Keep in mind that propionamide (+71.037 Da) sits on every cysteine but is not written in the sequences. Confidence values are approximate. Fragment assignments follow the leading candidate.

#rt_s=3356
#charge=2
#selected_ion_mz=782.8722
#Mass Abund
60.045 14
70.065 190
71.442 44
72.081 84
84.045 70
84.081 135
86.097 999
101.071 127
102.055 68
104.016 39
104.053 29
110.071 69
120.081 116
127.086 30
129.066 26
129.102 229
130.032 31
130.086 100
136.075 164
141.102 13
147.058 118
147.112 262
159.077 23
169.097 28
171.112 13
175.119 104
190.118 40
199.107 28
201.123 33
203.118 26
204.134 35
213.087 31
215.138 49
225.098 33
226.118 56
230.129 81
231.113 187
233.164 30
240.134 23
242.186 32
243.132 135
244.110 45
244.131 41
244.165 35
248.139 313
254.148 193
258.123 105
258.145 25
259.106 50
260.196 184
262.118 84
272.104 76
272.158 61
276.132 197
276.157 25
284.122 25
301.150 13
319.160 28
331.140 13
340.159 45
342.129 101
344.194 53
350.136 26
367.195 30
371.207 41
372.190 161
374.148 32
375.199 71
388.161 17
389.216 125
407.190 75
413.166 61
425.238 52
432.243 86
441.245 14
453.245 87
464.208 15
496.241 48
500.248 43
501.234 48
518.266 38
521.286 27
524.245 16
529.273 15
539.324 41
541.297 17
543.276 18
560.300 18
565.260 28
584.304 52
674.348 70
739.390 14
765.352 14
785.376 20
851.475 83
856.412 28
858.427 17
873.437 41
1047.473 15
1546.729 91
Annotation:
- 147.112: y1
- 260.196: y2
- 432.243: y4
- 560.300: y5
- 674.348: y6
- 873.437: y8
- 1047.473: y9
- 524.245: y9++
- 276.132: b2
- 389.216: b3
- 129.102: y1-H2O
- 130.086: y1-NH3
- 242.186: y2-H2O
- 543.276: y5-NH3
- 785.376: y7-NH3
- 856.412: y8-NH3
- 258.123: b2-H2O
- 259.106: b2-NH3
- 371.207: b3-H2O
- 372.190: b3-NH3
- 500.248: b4-H2O
- 501.234: b4-NH3
- 101.071: a1
- 248.139: a2
- 215.138: int. LE-CO
- 243.132: int. LE
- 374.148: int. CAQ
- 84.045: imm E-H2O
- 84.081: imm K-NH3
- 86.097: imm L/I
- 102.055: imm E
- 120.081: imm F
Best match: QFLECAQNQGDIK - 99%
PTMs: only the fixed ones
Calculated monoisotopic mass: 1563.7351 Da
Intensity explained: 54%
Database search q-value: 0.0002
Observed mass: 1563.730 Da
Residues whose order the peaks leave open: Q1-F2, A6-Q7, G10-D11

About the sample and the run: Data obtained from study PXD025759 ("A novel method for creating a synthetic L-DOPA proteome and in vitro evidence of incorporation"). Sample source (organism): Homo sapiens. SH-SY5Y pellets lysed in urea/thiourea/C7BzO, reduced (TCEP), acrylamide-alkylated, trypsin digested, C18 cleaned; pooled digest reacted with tyrosinase (borate, ascorbate, hydroxylamine, 30 °C 4 h), 3 kDa filtered; nanoLC C18 140 min, Q Exactive Plus DDA top12. Recorded for this sample: strain: SH-SY5Y; material: cell lysate tryptic digest (pooled, untreated cells); treatment: none (unconverted control digest); dose: none. Digest: trypsin.